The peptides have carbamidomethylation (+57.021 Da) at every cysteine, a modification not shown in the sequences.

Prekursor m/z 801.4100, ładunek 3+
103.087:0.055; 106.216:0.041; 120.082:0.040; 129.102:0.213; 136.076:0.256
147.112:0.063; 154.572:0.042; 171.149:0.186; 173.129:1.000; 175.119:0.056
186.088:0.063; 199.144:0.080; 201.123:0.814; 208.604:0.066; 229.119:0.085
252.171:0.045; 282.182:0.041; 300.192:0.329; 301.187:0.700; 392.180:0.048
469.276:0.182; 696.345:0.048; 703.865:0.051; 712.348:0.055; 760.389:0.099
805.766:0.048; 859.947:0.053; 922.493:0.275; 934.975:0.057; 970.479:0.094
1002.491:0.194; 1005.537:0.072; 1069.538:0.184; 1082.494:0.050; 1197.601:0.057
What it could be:
- SIVVANYEESIKM(+15.99)PINEPAPGK (prob. 90%)
Molecular formula: C106H172N26O35S; Calculated mass: 2401.2199 Da; Bonds covered: 8 of 21; Protein match: 4-hydroxyphenylpyruvate dioxygenase (HPD, P32754); Location: 226-247
Matched peaks:
- 147.112: y1
- 301.187: y3
- 469.276: y5
- 922.493: y9
- 1069.538: y10
- 1002.491: y18++
- 201.123: b2
- 300.192: b3
- 129.102: y1-H2O
- 1005.537: y10-CH4SO
- 282.182: b3-H2O
- 173.129: a2
- 171.149: int. VV-CO
- 186.088: int. AN
- 199.144: int. VV
- 136.076: imm(Y)

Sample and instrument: Source organism: Homo sapiens. Experimental condition: run type: fraction series; material: kidney cortex biopsy, pooled; fraction: gel slice 15. Proteolytic enzyme: trypsin. Source instrument: Q Exactive HF.